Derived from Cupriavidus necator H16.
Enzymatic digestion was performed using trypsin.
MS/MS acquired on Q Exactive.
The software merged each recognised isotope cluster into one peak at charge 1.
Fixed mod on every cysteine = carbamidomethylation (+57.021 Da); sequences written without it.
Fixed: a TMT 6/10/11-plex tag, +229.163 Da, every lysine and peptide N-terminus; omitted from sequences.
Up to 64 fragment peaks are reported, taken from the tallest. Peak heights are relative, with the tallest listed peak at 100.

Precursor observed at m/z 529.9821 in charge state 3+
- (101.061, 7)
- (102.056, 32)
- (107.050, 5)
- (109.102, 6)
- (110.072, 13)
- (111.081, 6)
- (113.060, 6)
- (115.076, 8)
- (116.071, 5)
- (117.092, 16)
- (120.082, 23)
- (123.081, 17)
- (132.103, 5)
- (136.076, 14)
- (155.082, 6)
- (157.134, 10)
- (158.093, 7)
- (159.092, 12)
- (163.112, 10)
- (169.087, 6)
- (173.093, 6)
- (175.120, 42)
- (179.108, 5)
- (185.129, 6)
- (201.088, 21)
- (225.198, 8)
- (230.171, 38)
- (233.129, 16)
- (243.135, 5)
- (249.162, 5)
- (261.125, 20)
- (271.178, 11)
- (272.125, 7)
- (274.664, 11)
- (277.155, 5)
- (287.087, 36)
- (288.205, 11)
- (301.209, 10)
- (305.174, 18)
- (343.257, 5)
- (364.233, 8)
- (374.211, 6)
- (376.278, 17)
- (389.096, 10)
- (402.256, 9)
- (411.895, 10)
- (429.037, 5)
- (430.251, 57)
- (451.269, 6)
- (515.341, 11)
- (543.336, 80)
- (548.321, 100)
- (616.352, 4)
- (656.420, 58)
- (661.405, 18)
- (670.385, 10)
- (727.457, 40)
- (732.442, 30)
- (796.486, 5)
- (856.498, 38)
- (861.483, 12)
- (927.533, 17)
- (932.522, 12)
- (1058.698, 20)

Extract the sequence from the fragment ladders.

Converting the precursor at m/z 529.9821 (3+) to neutral mass gives 1586.924 Da.

Beginning at water plus a proton (19.018), read the y ions from the C-terminus:
y1 175.120: +156.102 = R
y2 288.205: +113.085 = L/I
y3 451.269: +163.064 = Y
y4 548.321: +97.052 = P
y5 661.405: +113.084 = L/I
y6 732.442: +71.037 = A
y7 861.483: +129.041 = E
y8 932.522: +71.039 = A
How far from the last y ion to MH+? 655.41 = residues not identified by this step

b-ion series, N-terminus onward, starting at 1.007 (a proton):
b1 301.209: +300.202 = A with the terminal +229.16
b2 430.251: +129.042 = E
b3 543.336: +113.085 = L/I
b4 656.420: +113.084 = L/I
b5 727.457: +71.037 = A
b6 856.498: +129.041 = E
b7 927.533: +71.035 = A

The peptide AEILAEALPYIR is the match, with a theoretical mass of 1586.923 Da. The ladders do not distinguish L from I.

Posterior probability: 0.99
Annotation:
548.321 y4
543.336 b3
656.420 b4
430.251 b2
175.120 y1
727.457 b5
856.498 b6
230.171 tag ion
102.056 imm(E)
732.442 y6
201.088 int AE
261.125 int PY
661.405 y5
927.533 b7
233.129 int PY-CO
136.076 imm(Y)
861.483 y7
932.522 y8
515.341 a3
274.664 y4(2+)
288.205 y2
271.178 y2-NH3
157.134 int LA-CO
301.209 b1
402.256 a2
158.093 y1-NH3
272.125 int AEA
451.269 y3
173.093 int AE-CO
185.129 int LA
374.211 int LPY
277.155 int YI
243.135 int EI
249.162 int YI-CO